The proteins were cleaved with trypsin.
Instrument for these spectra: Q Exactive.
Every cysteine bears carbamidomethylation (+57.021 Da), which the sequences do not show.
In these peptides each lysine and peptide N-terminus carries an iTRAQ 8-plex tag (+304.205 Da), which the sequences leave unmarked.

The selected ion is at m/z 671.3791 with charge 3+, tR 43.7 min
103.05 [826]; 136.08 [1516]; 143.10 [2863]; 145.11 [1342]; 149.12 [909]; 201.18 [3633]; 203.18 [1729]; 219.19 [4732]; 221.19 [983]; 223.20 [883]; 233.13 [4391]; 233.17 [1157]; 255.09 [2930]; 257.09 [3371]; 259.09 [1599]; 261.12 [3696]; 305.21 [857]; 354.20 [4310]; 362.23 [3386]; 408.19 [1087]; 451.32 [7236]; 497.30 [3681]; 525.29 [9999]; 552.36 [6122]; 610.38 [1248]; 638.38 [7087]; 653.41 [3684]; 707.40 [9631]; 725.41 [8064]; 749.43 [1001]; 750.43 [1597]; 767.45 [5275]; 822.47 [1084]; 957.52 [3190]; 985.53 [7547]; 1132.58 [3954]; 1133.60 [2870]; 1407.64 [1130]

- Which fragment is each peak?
  y1 +K = 451.32 | y2 +T = 552.36 | y3 +T = 653.41 | y4 +N = 767.45 | b1 +G = 362.23 | b2 +Y = 525.29 | b3 +I = 638.38 | b4 +S = 725.41 | b5 +P = 822.47 | b6 +Y = 985.53 | b7 +F = 1132.58 | y4-H2O = 749.43 | y4-NH3 = 750.43 | b4-H2O = 707.40 | a2 = 497.30 | a3 = 610.38 | internal PY-CO = 233.13 | internal PY = 261.12 | internal PYF = 408.19 | immonium Y = 136.08 | tag ion = 305.21

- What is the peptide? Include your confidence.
  GYISPYFINTTK
Confidence in the match: very high
Could also be: none in contention

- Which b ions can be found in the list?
  b1, b2, b3, b4, b5, b6 and b7.

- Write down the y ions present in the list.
  y1, y2, y3 and y4.

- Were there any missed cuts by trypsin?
  The peptide contains none.

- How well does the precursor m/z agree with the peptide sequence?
  The error is -4.2 ppm relative to the theoretical m/z of 671.3819.